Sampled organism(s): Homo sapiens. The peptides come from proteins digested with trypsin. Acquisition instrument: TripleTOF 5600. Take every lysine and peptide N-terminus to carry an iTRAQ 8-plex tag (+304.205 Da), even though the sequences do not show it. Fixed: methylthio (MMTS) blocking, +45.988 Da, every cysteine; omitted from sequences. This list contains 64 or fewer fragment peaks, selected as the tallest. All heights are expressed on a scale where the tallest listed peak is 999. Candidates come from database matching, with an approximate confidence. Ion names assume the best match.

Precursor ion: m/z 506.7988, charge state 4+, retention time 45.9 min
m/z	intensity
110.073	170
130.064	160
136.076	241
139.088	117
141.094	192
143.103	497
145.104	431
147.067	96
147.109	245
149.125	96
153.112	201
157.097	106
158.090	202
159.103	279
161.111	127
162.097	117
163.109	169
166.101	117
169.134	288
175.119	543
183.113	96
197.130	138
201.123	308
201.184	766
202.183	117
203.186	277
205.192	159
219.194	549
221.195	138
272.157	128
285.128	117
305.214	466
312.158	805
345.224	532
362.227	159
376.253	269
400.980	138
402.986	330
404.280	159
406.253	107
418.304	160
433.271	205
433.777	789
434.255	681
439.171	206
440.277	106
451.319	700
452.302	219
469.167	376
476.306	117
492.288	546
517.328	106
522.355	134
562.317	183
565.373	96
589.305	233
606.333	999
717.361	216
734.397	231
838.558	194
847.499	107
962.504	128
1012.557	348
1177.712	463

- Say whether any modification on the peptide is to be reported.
  None.

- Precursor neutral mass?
  2023.166 Da, where the mass equals 4 times (m/z − 1.00728).

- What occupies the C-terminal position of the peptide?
  Residue: arginine (R).

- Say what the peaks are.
  175.119	y1 +R
345.224	y3 +GL
492.288	y4 +F
606.333	y5 +N
734.397	y6 +Q
962.504	y8 +DL
434.255	b1 +E
433.777	b2^2 +K
1177.712	b5 +PVD
158.090	y1-NH3
589.305	y5-NH3
717.361	y6-NH3
406.253	a1
838.558	a2
312.158	int. PVD
305.214	whole tag

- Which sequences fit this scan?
  EKPVDLQNFGLR (very strong, 99%)